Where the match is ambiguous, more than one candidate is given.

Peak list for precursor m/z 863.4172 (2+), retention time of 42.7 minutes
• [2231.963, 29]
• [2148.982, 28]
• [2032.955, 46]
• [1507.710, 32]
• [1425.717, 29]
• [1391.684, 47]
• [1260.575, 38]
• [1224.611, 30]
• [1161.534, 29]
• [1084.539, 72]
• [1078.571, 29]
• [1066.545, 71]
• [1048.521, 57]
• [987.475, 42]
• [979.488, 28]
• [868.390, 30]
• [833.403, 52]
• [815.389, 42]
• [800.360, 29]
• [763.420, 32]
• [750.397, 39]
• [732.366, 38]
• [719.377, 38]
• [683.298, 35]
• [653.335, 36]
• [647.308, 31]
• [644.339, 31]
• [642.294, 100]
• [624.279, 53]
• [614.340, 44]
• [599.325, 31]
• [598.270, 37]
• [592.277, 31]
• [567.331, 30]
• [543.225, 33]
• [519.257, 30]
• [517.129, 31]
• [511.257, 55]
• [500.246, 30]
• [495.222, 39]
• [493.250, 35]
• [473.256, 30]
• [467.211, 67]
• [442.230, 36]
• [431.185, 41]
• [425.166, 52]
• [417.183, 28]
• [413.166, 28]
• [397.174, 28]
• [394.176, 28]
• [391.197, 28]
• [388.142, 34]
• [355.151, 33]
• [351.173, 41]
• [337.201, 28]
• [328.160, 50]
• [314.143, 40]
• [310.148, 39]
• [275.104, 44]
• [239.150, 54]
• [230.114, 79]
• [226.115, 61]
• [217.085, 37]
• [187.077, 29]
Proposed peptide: GPAGEMVPTFFGSLTQS [0.90]
Mods: none | Elemental formula: C77H116N18O25S | Theoretical neutral mass: 1724.8080 Da | Precursor error: +6.9 ppm | Backbone bonds with an ion: 6 of 16 | Taxon: Homo sapiens | Observed mass: 1724.820 Da
Peak labels:
* 217.085 = y2-NH3
* 226.115 = b3
* 394.176 = b5-H2O
* 417.183 = internal GEMV
* 493.250 = internal PTFF
* 543.225 = b6
* 592.277 = y6
* 624.279 = b7-H2O
* 642.294 = b7
* 868.390 = y8-H2O
* 987.475 = b10
* 1066.545 = y10-H2O
* 1084.539 = y10
* 1260.575 = b13-H2O
* 1391.684 = b14
* 1425.717 = y13-H2O

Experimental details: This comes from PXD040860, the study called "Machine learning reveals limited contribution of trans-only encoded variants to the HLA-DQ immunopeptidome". This sample is of Homo sapiens origin. Sample details: run type: fraction series; strain: IHW09013; material: HLA-homozygous B lymphoblastoid cells; medium: RPMI with 15% fetal bovine serum and sodium pyruvate; extract: HLA-DQ-bound peptides (SPVL3 antibody affinity eluate); fraction: RP-HPLC fraction 26. Sample preparation did not include digestion with a protease. Data were collected on TripleTOF 5600.